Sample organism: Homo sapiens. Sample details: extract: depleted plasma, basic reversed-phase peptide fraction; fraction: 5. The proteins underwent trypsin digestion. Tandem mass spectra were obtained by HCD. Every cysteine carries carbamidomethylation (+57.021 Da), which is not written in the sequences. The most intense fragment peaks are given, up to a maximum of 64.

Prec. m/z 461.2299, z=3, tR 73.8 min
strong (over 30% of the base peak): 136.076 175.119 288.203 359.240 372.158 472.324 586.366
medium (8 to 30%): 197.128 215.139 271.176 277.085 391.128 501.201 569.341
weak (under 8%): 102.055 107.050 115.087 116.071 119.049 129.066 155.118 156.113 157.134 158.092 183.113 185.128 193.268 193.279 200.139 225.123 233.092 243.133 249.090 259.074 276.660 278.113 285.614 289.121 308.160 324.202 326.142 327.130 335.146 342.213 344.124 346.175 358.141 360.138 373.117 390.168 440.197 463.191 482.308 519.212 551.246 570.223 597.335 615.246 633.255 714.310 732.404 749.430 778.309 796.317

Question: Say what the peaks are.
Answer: y1 +R at 175.119; y2 +L at 288.203; y3 +A at 359.240; y4 +I at 472.324; y5 +N at 586.366; y6 +Y at 749.430; b2 +EI at 243.133; b3 +M[Oxidation] at 390.168; b4 +E at 519.212; b5 +N at 633.255; b6 +Y at 796.317; y1-NH3 at 158.092; y2-NH3 at 271.176; y3-NH3 at 342.213; y5-NH3 at 569.341; y6-NH3 at 732.404; b2-H2O at 225.123; b3-H2O at 372.158; b4-H2O at 501.201; b5-H2O at 615.246; b6-H2O at 778.309; a1 at 102.055; a2 at 215.139; IA-CO internal at 157.134; IA internal at 185.128; M[Oxidation]E-CO internal at 249.090; M[Oxidation]E-H2O internal at 259.074; M[Oxidation]E internal at 277.085; NY internal at 278.113; M[Oxidation]EN-H2O internal at 373.117; M[Oxidation]EN internal at 391.128; immonium Y at 136.076

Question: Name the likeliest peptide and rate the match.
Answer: EIM[Oxidation]ENYNIALR - firm

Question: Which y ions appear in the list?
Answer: y1, y2, y3, y4, y5 and y6.

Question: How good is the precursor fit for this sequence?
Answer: The m/z should be 461.2309 in theory, so the error is -2.1 ppm.